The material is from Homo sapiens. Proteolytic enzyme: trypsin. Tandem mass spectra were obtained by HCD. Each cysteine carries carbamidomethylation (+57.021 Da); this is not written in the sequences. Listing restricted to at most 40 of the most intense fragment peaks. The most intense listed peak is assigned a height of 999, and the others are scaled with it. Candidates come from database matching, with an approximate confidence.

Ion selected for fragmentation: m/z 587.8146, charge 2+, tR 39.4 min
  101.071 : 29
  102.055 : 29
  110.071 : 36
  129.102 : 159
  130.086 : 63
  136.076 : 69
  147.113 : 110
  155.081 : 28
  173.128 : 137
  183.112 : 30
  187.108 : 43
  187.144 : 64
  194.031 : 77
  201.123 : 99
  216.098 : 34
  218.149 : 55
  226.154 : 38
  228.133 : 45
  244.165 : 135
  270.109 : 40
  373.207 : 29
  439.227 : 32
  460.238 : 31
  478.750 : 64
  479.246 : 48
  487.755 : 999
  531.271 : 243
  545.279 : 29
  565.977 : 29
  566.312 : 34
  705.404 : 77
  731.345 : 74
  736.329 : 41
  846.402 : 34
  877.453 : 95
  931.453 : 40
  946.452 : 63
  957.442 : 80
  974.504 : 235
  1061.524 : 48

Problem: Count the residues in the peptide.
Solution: It contains 11 residues.

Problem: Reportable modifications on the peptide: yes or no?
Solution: Nope.

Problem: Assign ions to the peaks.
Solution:
y1 +K: 147.113
y2 +P: 244.165
y6: 705.404
y8 +GD: 877.453
y8++: 439.227
y9 +P: 974.504
y9++: 487.755
y10++ +S: 531.271
b2 +IS: 201.123
b9: 931.453
y1-H2O: 129.102
y1-NH3: 130.086
y2-H2O: 226.154
y9-H2O++: 478.750
y9-NH3++: 479.246
b2-H2O: 183.112
a2: 173.128
int. PG: 155.081
int. PGD: 270.109

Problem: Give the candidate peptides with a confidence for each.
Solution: ISPGDGRTFPK
Confidence: confident, 99%

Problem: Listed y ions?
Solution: y1, y2, y6, y8, y9 and y10.

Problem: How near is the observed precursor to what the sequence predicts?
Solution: Error in ppm: +0.4 (calculated m/z 587.8144).

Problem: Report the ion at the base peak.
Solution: m/z 487.755 is assigned as y9++, that is, the last 9 residues (PGDGRTFPK), charge 2+.